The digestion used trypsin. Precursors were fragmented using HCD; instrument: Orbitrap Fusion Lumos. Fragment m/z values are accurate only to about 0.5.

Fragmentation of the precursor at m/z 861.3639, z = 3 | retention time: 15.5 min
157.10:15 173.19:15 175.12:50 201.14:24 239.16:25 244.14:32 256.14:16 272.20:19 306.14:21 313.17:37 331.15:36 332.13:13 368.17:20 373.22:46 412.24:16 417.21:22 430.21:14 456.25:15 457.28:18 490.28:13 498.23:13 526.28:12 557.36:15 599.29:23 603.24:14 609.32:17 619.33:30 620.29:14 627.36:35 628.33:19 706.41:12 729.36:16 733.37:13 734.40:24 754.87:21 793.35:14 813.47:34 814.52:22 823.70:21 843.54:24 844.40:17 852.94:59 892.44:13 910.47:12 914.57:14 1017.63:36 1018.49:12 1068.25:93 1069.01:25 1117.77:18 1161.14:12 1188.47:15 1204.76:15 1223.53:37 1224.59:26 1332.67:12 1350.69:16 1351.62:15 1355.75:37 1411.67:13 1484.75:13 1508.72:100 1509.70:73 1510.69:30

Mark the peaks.
mz,ion
417.21,y3
619.33,y5
734.40,y6
1223.53,y11
1411.67,y13
706.41,y13++
1508.72,y14
754.87,y14++
1017.63,y19++
1068.25,y20++
1117.77,y21++
1161.14,y22++
914.57,y17-H2O++
244.14,b3-H2O
331.15,b4-H2O
430.21,b5-H2O
157.10,b2-H2O or y1-H2O
175.12,y1 or b2
823.70,y15++ or b17++
1204.76,y23++ or b24++
620.29,y5 isotope
1224.59,y11 isotope
1509.70,y14 isotope

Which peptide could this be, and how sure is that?
SSSSVTTSEAHPSTPCSSDDSDLER
Reliability: 0.99
Could also be: none

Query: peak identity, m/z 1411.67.
m/z 1411.67 is assigned as y13, that is, the last 13 residues (STPCSSDDSDLER), charge 1+.

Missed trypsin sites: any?
No, none.

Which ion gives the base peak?
The ion at m/z 1508.72 is y14, corresponding to the last 14 residues (PSTPCSSDDSDLER), charge 1+.

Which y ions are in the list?
y3, y5, y6, y11, y13, y14, y19, y20, y21 and y22.